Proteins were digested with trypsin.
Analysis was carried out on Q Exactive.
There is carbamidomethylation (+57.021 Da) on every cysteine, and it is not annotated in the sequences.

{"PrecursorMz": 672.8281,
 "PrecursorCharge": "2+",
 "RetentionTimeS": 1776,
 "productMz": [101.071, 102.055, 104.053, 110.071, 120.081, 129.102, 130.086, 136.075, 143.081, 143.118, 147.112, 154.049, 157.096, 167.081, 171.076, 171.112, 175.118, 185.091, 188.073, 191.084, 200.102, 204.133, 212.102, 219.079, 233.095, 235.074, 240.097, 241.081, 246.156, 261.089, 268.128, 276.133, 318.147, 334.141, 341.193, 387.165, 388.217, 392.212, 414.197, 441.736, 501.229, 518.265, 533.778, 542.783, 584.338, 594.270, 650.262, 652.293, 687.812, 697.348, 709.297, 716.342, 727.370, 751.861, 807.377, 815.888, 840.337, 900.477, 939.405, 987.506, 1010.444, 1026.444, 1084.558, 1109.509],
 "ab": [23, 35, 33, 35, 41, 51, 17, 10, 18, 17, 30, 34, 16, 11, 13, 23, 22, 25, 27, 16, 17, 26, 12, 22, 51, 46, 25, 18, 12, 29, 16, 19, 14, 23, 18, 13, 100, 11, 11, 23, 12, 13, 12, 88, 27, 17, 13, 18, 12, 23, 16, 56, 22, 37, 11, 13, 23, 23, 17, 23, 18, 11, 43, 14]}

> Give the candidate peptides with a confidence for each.
MEPSTQSPVPSGK (very strong, 99%)

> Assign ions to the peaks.
immonium Q 101.071, immonium E 102.055, immonium M 104.053, y1-H2O 129.102, y1-NH3 130.086, y1 147.112, y2 204.133, a2 233.095, b2 261.089, y4 388.217, int. PSTQ 414.197, y9-H2O++ 441.736, int. PSTQS 501.229, y11-H2O++ 533.778, y11++ 542.783, y6 584.338, y9 900.477, y10 987.506, y11 1084.558

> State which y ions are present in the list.
y1, y2, y4, y6, y9, y10 and y11.